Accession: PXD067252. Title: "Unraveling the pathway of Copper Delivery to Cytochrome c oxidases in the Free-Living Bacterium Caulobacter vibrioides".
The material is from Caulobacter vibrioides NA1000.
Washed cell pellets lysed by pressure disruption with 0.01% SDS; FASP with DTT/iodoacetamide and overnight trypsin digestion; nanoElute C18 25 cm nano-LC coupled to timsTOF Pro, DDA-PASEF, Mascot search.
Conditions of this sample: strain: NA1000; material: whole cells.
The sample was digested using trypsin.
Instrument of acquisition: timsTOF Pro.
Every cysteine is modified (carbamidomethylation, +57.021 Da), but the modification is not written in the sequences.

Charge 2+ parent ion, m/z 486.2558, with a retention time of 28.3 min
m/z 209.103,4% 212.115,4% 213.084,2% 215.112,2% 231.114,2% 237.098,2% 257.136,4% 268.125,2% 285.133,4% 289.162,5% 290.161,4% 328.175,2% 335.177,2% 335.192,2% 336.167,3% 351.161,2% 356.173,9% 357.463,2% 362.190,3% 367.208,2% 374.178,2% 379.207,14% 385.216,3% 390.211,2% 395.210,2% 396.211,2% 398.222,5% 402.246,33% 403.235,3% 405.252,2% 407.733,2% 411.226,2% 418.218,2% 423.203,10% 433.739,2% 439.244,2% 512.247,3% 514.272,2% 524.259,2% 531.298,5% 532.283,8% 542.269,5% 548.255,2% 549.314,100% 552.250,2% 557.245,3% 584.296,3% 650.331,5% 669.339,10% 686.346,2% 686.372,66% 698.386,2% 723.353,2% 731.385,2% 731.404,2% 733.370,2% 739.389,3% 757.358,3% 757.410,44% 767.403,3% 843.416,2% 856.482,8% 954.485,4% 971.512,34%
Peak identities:
y2 +NR: 289.162
y3 +L: 402.246
y4 +F: 549.314
y5 +H: 686.372
y6 +A: 757.410
y6²⁺: 379.207
y7 +V: 856.482
y3-NH3: 385.216
y4-NH3: 532.283
y5-NH3²⁺: 335.177
precursor: 971.512
AH internal: 209.103
HF internal: 285.133
AHF internal: 356.173
Candidates, best first:
* DVAHFLNR (confident)
Mods: none | Precursor error: -1.5 ppm | Explained intensity: 70% | Cleavages seen: 6 of 7 | Organism: Caulobacter vibrioides | Precursor neutral mass: 970.497 Da | Residues the ladder does not order: N7-R8